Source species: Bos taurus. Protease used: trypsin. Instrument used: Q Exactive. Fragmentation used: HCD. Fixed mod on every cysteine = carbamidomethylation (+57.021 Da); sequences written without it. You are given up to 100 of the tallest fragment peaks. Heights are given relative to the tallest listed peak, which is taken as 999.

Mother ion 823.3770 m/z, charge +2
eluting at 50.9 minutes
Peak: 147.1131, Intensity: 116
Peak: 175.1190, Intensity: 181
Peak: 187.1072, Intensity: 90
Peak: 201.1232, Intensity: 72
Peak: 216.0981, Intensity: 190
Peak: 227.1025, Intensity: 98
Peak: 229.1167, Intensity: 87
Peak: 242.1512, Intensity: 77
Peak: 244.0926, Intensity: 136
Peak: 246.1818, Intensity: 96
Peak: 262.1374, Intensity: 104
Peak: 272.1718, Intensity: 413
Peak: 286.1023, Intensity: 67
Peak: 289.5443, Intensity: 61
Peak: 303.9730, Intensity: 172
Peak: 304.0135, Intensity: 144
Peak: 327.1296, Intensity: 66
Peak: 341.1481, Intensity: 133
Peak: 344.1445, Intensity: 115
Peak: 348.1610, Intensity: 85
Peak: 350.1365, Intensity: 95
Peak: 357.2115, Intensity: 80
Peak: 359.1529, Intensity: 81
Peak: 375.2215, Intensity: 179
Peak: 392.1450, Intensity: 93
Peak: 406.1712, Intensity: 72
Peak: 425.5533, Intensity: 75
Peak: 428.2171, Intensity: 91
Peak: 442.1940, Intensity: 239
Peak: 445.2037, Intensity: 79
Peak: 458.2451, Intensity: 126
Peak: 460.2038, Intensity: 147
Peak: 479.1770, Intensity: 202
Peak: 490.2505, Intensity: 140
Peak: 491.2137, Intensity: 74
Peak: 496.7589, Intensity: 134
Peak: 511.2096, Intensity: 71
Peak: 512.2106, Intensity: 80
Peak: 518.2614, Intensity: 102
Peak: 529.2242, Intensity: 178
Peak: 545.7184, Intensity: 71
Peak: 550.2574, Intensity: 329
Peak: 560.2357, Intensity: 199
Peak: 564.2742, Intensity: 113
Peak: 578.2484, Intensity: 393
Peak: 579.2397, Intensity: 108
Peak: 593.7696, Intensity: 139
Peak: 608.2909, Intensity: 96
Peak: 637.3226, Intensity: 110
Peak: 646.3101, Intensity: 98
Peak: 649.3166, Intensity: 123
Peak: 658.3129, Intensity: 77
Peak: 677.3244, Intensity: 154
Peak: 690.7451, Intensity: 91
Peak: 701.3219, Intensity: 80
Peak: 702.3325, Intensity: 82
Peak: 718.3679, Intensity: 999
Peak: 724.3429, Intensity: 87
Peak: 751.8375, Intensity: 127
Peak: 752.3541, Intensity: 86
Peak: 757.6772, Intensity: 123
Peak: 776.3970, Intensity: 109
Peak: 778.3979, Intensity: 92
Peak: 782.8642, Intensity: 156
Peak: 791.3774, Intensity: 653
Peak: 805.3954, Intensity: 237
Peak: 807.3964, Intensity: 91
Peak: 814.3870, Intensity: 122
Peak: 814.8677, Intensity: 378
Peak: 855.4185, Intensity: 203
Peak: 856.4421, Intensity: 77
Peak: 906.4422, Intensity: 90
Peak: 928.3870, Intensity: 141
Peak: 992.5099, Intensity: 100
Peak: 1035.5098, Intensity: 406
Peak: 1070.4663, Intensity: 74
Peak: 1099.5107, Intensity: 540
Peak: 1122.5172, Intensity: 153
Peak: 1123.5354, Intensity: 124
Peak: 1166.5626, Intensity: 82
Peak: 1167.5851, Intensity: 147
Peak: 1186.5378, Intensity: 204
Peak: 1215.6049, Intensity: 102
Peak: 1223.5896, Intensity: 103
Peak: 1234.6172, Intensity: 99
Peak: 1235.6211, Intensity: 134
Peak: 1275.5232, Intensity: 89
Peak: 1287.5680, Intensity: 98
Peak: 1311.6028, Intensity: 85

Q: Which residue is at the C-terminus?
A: R (arginine).

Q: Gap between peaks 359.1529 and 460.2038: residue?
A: The two peaks differ by 101.0509; this matches threonine (T), residue mass 101.0477.

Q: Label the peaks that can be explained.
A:
y1: 175.1190
b2-H2O: 227.1025
y2: 272.1718
b3-H2O: 341.1481
b3: 359.1529
y6²⁺: 428.2171
b4-H2O: 442.1940
y3: 458.2451
b4: 460.2038
y8-CH4SO²⁺: 518.2614
b5-H2O: 529.2242
y8²⁺: 550.2574
y9²⁺: 593.7696
y11²⁺: 701.3219
y5: 718.3679
y12²⁺: 751.8375
p-CH4SO²⁺: 791.3774
p-NH3²⁺: 814.8677
y6: 855.4185
b8: 928.3870
y8-CH4SO: 1035.5098
y8: 1099.5107
y9: 1186.5378
y10-CH4SO: 1223.5896

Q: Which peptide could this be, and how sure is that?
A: (ac)-TTNTSPM(ox)HPYWPR
Estimated probability: 99%
Not ruled out: none

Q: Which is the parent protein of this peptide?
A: EBP cholestenol delta-isomerase (EBP, A0AAA9SXN0), residues 28 to 40.

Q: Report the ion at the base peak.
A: Ion y5 is the peak at m/z 718.3679: the last 5 residues (PYWPR), charge 1+.

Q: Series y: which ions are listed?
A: y1, y2, y3, y5, y6, y8, y9, y11 and y12.